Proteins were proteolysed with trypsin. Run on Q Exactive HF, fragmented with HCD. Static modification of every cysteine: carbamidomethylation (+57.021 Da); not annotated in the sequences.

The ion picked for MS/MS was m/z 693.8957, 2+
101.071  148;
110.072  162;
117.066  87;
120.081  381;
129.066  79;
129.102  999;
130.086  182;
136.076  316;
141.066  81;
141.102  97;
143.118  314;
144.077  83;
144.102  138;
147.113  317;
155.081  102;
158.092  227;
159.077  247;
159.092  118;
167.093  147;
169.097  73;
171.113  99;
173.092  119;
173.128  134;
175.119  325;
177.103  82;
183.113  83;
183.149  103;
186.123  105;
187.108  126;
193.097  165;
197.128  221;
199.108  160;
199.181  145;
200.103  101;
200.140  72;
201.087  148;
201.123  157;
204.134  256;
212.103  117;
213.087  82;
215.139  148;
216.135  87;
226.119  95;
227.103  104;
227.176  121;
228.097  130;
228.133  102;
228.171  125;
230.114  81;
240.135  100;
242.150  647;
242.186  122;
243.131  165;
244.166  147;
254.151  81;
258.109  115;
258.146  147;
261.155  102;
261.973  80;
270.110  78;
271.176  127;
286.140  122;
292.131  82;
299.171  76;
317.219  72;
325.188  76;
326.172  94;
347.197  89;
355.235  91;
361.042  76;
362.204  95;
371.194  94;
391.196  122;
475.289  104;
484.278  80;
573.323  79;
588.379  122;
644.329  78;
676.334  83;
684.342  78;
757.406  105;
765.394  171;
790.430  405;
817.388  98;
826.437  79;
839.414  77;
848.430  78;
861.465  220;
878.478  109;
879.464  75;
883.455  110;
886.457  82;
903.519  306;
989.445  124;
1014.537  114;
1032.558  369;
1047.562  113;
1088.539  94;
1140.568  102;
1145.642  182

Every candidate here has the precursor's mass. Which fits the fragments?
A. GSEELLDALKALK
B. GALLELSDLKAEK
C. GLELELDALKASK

B fits best. Matched b and y ions stand at 1 for A, 13 for B and 2 for C.

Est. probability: 0.99
Explained peaks: a2+ (101.071), b2+ (129.066), y1-H2O+ (129.102), y1-NH3+ (130.086), y1+ (147.113), b3+ (242.150), y2-H2O+ (258.146), y3+ (347.197), b4+ (355.235), y4+ (475.289), b5+ (484.278), y10++ (573.323), y5+ (588.379), y7+ (790.430), y8+ (903.519), y9-H2O+ (1014.537), y9+ (1032.558), y10+ (1145.642)